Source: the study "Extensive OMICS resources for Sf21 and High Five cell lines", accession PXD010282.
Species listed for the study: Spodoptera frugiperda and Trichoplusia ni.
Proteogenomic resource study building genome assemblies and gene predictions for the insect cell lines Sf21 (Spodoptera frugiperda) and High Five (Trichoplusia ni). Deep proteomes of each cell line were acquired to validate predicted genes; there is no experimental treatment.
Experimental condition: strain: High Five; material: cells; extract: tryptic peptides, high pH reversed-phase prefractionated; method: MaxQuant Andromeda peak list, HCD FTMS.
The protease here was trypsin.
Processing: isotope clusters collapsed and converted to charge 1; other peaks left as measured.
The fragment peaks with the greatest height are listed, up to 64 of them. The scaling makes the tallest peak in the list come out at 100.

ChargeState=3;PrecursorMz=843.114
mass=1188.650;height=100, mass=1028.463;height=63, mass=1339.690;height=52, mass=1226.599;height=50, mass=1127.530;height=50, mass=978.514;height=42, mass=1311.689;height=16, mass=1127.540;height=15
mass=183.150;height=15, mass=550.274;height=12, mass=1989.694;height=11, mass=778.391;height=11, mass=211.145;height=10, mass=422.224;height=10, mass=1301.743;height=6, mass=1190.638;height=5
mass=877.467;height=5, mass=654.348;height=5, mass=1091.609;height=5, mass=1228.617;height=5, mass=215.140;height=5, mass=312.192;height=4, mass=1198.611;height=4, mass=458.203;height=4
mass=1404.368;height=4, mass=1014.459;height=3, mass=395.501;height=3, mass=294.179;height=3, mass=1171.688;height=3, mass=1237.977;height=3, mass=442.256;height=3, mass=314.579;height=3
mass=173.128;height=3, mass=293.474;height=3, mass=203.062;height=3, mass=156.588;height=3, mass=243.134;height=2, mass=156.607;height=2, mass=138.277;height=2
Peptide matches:
#1 IEQEQREDVVLPITVNEITSSK, 90%
PTMs: none
Elemental formula: C108H183N29O40
Calculated mass: 2526.3177 Da
Bond coverage: 10 of 21
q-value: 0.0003
Protein: Uncharacterized protein LOC113492127 isoform X1 (LOC113492127, A0A7E5VAF0)
Observed mass: 2526.320 Da
Order not shown by the fragments: I1-E2, Q3-D8, N16-I18, T19-K22
Peak assignments: 422.224 y4; 778.391 y7; 877.467 y8; 978.514 y9; 1091.609 y10; 1188.650 y11; 1301.743 y12; 243.134 b2; 1028.463 b8; 1127.530 b9; 1226.599 b10; 1339.690 b11; 1198.611 y21-H2O²⁺; 215.140 a2; 1311.689 a11; 183.150 LP-CO internal; 211.145 LP internal; 312.192 PIT internal; 654.348 PITVNE internal